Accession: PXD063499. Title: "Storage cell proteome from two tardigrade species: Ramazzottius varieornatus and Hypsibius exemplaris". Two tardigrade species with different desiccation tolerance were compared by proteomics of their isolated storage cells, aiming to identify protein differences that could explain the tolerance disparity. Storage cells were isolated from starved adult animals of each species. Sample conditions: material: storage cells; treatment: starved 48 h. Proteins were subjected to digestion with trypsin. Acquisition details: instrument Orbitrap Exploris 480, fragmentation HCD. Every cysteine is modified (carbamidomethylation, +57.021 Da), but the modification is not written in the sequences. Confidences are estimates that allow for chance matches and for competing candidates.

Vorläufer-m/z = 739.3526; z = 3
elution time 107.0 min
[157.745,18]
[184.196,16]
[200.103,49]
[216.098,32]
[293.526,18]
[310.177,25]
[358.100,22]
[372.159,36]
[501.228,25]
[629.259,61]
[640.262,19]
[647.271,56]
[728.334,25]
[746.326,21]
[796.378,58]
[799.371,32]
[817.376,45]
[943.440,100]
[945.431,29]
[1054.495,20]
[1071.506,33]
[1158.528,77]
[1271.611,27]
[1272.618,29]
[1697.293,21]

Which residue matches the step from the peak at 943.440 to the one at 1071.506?
That is a gap of 128.066, so it matches glutamine (Q) (residue mass 128.059).

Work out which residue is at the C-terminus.
K, lysine.

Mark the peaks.
y_2 +YK at 310.177, y_6 at 796.378, y_7 +F at 943.440, y_8 +Q at 1071.506, y_9 +S at 1158.528, y_10 +L at 1271.611, b_5 at 647.271, b_6 +V at 746.326, b_7 +A at 817.376, b_8 +Q at 945.431, b_3-H2O at 372.159, b_5-H2O at 629.259, b_6-H2O at 728.334, b_7-H2O at 799.371, int(AQ) at 200.103, int(SQ) at 216.098, y_10 13C at 1272.618

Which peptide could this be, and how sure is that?
EIM[Oxidation]QEVAQLSQFDEELYK
Est. probability: 99%

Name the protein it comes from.
serine--tRNA ligase (RvY_18609-1, A0A1D1WBH1, Ramazzottius varieornatus), residues 234 to 251; it is shared, with other genes numbering 1.